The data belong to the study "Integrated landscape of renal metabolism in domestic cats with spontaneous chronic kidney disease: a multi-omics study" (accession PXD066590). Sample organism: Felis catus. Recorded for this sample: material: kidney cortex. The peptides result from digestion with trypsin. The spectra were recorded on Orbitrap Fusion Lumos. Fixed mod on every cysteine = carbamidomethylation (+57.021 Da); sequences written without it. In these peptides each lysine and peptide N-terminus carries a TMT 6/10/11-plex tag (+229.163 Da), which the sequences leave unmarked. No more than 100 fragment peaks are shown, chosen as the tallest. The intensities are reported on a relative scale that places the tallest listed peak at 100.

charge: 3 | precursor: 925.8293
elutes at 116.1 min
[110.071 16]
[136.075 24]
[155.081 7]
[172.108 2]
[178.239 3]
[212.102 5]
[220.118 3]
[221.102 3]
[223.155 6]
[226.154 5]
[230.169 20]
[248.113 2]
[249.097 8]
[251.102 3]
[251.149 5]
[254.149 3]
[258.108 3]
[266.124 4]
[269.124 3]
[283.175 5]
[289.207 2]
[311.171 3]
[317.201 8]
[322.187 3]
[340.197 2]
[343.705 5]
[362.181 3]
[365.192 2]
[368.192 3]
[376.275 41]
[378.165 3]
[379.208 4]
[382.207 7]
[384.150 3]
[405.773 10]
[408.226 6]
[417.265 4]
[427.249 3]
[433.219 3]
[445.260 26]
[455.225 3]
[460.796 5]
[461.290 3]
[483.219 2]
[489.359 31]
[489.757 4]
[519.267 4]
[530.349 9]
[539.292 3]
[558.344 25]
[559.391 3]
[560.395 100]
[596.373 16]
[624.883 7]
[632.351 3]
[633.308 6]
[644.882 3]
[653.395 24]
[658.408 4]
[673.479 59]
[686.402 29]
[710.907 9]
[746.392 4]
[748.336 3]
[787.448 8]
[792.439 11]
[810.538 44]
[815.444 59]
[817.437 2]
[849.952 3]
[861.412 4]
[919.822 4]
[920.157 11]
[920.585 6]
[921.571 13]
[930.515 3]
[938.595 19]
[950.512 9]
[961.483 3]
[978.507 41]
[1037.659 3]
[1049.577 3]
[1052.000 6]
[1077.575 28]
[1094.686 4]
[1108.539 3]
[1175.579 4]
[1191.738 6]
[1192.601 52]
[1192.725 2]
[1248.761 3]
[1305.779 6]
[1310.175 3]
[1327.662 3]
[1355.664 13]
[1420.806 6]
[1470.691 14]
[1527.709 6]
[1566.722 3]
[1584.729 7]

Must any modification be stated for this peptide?
Reportable modification: yes; deamidation on N10.

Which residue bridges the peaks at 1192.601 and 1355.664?
Observed 163.063, residue mass 163.063, matched to tyrosine (Y).

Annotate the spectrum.
376.275: y1; 489.359: y2; 560.395: y3; 673.479: y4; 810.538: y5; 405.773: y5^2; 938.595: y6; 1037.659: y7; 1094.686: y8; 1191.738: y9; 596.373: y9^2; 1248.761: y10; 624.883: y10^2; 1305.779: y11; 653.395: y11^2; 1420.806: y12; 710.907: y12^2; 792.439: y13^2; 849.952: y14^2; 317.201: b1; 445.260: b2; 558.344: b3; 686.402: b4; 815.444: b5; 978.507: b6; 1077.575: b7; 1192.601: b8; 1355.664: b9; 1470.691: b10; 1527.709: b11; 1584.729: b12; 1052.000: b17^2; 1108.539: b18^2; 921.571: y6-17; 461.290: y6-17^2; 644.882: y11-17^2; 427.249: b2-18; 961.483: b6-17; 1175.579: b8-17; 1566.722: b12-18; 289.207: a1; 417.265: a2; 530.349: a3; 658.408: a4; 787.448: a5; 950.512: a6; 1049.577: a7; 1327.662: a9; 919.822: p-18^3; 920.157: p-17^3; 155.081: GP internal; 212.102: GGP internal; 223.155: HI-28 internal; 251.149: HI internal; 254.149: PGV internal; 258.108: QE internal; 266.124: QH internal; 269.124: GGPG internal; 311.171: GPGV internal; 322.187: HIA internal; 365.192: VQH internal; 378.165: YVD internal; 379.208: QHI internal; 382.207: PGVQ internal; 519.267: PGVQH internal; 632.351: PGVQHI internal; 110.071: immonium H; 136.075: immonium Y; 230.169: tag ion

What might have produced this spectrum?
{"SQIQEYVDYN[+0.9840]GGPGVQHIALK": "confident, 99%"}

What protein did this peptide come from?
4-hydroxyphenylpyruvate dioxygenase (HPD, A0ABI7Z1G3), residues 250 to 270.

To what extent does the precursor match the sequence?
m/z (calc) = 925.8288; error = +0.6 ppm.

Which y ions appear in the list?
y1, y2, y3, y4, y5, y6, y7, y8, y9, y10, y11, y12, y13 and y14.